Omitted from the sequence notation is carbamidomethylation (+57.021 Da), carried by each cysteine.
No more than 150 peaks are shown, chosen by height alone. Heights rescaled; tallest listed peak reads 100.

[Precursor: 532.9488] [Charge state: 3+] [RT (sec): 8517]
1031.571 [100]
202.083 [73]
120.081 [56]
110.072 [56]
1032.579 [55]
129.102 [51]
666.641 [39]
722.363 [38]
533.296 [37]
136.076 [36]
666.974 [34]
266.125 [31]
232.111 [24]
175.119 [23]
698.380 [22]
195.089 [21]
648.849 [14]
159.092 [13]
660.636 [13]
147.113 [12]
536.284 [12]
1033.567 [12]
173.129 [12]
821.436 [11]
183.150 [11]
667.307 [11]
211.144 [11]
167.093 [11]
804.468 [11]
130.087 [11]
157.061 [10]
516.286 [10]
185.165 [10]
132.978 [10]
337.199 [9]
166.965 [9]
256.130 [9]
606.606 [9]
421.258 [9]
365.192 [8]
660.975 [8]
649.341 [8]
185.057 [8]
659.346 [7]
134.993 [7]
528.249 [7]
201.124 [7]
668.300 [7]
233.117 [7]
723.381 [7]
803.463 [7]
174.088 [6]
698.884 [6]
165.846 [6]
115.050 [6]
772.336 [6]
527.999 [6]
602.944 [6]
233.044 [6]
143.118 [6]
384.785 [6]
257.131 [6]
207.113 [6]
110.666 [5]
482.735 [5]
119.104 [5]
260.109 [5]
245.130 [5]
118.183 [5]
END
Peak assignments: 175.119 -> y1 +R, 421.258 -> y3 +FV, 536.284 -> y4 +D, 722.363 -> y5 +W, 821.436 -> y6 +V, 1031.571 -> y8 +PL, 516.286 -> y8++, 648.849 -> y11++ +AGH, 698.380 -> y12++ +V, 202.083 -> b2 +SN, 185.057 -> b2-NH3, 174.088 -> a2, 167.093 -> internal GH-CO, 183.150 -> internal PL-CO, 195.089 -> internal GH, 211.144 -> internal PL, 266.125 -> internal AGH, 365.192 -> internal VAGH, 110.072 -> imm. H, 120.081 -> imm. F, 159.092 -> imm. W, 698.884 -> y12++ isotope, 1032.579 -> y8 isotope
Call: SNVAGHPLVWDFVR
Estimated confidence: very strong
Modifications: none | Formula: C74H109N21O19 | Theoretical neutral mass: 1595.8209 Da | Precursor error: +2.3 ppm | Bonds covered: 8 of 13 | Protein: Aminopeptidase N (Anpep, P97449) | Position in protein: 867-880 | Species: Mus musculus | Peptide ends: one end was not made by the enzyme | Order not fixed by the main ion series: S1-N2, A4-H6, P7-L8, F12-V13

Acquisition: Taxon: Mus musculus. The protease used was trypsin. Measured on Q Exactive (HCD).